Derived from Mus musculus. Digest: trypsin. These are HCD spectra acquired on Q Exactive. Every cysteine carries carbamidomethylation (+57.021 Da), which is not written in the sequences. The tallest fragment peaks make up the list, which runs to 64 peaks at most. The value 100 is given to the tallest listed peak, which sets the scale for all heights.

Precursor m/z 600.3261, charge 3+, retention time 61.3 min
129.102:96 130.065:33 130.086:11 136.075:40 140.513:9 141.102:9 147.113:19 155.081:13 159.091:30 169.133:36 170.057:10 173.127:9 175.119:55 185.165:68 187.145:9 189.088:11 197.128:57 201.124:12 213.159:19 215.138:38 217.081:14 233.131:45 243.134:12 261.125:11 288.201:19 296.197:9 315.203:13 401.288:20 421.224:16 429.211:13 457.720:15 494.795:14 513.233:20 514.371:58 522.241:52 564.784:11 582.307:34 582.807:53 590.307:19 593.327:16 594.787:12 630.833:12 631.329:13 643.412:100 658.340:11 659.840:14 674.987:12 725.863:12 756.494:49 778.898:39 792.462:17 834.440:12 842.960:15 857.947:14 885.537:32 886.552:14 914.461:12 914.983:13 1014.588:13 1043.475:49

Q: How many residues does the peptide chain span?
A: The peptide is 14 residues long.

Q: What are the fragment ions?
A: 175.119 is y(1) | 288.201 is y(2) | 401.288 is y(3) | 457.720 is b(7)^2 | 513.233 is b(8)-H2O^2 | 514.371 is y(4) | 522.241 is b(8)^2 | 643.412 is y(5) | 756.494 is y(6) | 885.537 is y(7) | 1014.588 is y(8) | 1043.475 is b(8)

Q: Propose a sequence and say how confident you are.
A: SK[GG]RDPSEEIEILLR (0.99)

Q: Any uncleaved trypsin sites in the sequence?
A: Uncut after R3; total 1.

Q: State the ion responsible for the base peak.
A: It is y(5) at m/z 643.412: the last 5 residues (EILLR), charge 1+.

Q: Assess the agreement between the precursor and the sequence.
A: Error -1.1 ppm vs. calculated m/z 600.3268.